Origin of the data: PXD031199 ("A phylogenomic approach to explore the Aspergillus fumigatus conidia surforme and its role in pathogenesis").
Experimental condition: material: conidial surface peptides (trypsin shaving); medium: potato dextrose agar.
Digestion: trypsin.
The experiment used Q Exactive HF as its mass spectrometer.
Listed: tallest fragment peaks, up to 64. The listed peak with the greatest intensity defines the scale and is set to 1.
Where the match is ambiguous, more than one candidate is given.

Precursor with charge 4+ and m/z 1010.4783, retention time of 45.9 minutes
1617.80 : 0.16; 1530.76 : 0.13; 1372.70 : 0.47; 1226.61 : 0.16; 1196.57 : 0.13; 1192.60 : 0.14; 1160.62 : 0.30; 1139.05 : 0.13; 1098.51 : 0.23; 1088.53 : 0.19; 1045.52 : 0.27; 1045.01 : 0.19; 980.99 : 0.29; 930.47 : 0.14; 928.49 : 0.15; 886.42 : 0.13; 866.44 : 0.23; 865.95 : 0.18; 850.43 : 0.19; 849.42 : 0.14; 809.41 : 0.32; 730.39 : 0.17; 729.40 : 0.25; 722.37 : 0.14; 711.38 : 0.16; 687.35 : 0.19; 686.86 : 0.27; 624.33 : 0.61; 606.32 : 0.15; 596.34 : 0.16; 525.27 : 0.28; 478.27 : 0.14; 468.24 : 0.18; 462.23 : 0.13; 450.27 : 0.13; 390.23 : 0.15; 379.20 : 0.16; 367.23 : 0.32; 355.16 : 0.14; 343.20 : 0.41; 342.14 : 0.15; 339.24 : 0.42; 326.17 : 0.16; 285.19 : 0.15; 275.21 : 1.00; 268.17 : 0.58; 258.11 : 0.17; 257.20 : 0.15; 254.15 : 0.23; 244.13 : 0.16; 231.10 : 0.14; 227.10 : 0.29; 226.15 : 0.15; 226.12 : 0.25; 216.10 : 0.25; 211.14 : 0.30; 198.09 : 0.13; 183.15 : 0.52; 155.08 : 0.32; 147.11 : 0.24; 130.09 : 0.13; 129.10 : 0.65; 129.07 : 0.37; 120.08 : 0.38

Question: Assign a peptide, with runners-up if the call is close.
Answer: GAEPLGVSGSQSTFNNTDTSGATELSSAPDAATREELDKK (confident)

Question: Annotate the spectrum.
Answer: 120.08 [imm F]; 129.07 [b2]; 129.10 [y1-H2O]; 130.09 [y1-NH3]; 147.11 [y1]; 183.15 [internal-PL-CO]; 198.09 [internal-SQ-H2O]; 211.14 [internal-PL]; 216.10 [internal-SQ]; 227.10 [internal-EP]; 231.10 [internal-TE]; 244.13 [internal-DK]; 257.20 [y2-H2O]; 258.11 [b3]; 268.17 [internal-PLG]; 275.21 [y2]; 355.16 [b4]; 367.23 [internal-PLGV]; 390.23 [y3]; 468.24 [b5]; 525.27 [b6]; 596.34 [a7]; 606.32 [b7-H2O]; 624.33 [b7]; 686.86 [y12^2]; 711.38 [b8]; 722.37 [y13^2]; 809.41 [y15^2]; 865.95 [y16^2]; 866.44 [y16^2 isotope]; 930.47 [y17^2]; 980.99 [y18^2]; 1045.01 [y20^2]; 1045.52 [y20^2 isotope]; 1088.53 [y21^2]; 1139.05 [y22^2]; 1160.62 [y10]; 1196.57 [y23^2]; 1372.70 [y12]; 1530.76 [y14]; 1617.80 [y15]

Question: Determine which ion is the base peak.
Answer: The ion observed at m/z 275.21 is y2. It represents the last 2 residues (KK), charge 1+.

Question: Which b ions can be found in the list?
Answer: b2, b3, b4, b5, b6, b7 and b8.